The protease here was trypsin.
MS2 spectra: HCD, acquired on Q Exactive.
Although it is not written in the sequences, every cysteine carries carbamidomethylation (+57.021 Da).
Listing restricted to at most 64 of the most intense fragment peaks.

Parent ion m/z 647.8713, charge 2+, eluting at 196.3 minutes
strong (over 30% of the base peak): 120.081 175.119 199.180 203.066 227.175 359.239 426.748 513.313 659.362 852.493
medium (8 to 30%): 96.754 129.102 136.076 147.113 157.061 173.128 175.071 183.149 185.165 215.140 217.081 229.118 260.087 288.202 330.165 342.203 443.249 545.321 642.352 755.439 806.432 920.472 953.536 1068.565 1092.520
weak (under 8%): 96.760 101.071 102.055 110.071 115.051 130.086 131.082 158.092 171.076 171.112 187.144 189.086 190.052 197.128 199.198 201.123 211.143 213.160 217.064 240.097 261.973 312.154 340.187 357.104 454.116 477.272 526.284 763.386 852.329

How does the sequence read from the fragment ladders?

Given a precursor m/z of 647.8713 and a charge of 2+, the neutral mass equals 1293.728 Da.

y-ion series, C-terminus onward, starting at 19.018 (water plus a proton):
y1 175.119: +156.101 = R
y(n) 513.313: +338.194 = unidentified residues
y(n) 642.352: +129.039 = E
y(n) 755.439: +113.087 = L/I
y(n) 852.493: +97.054 = P
y(n) 953.536: +101.043 = T
y(n) 1068.565: +115.029 = D
Gap between the last y ion and the whole peptide (MH+): 226.17 = a mass that would fit L/I + L/I

b series, read from the N-terminus, beginning at a proton (1.007):
b2 227.175: +226.168 = a mass that would fit L/I + L/I
b3 342.203: +115.028 = D
b4 443.249: +101.046 = T

So far the sequence reads {226.168}DTPLE{338.194}R, with masses in place of the unread parts. Read L as L or I.

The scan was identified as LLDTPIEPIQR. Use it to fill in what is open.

Gap 226.168 -> LL (226.168)
Gap 338.194 -> PIQ (338.195)
Calculated mass 1293.729 Da; observed 1293.728 Da.

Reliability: 0.99
Assignments: {"101.07": "imm(Q)", "102.06": "imm(E)", "158.09": "y1-NH3", "175.12": "y1", "183.15": "int PI-CO", "189.09": "int DT-CO", "199.18": "a2", "201.12": "int LD-CO", "211.14": "int PI", "217.08": "int DT", "227.18": "b2", "229.12": "int LD", "312.15": "int LDT-H2O", "330.17": "int LDT", "340.19": "int PIE", "342.20": "b3", "426.75": "y7^2", "443.25": "b4", "477.27": "y8^2", "513.31": "y4", "642.35": "y5", "755.44": "y6", "852.49": "y7", "953.54": "y8", "1068.57": "y9"}
Apparently also in the isolation window: SDGDNFNWALR (2+, m/z 647.79): b2 203.07, b3 260.09, y2 288.20, y3 359.24, y4 545.32, y5 659.36, y6 806.43, y7 920.47, y9 1092.52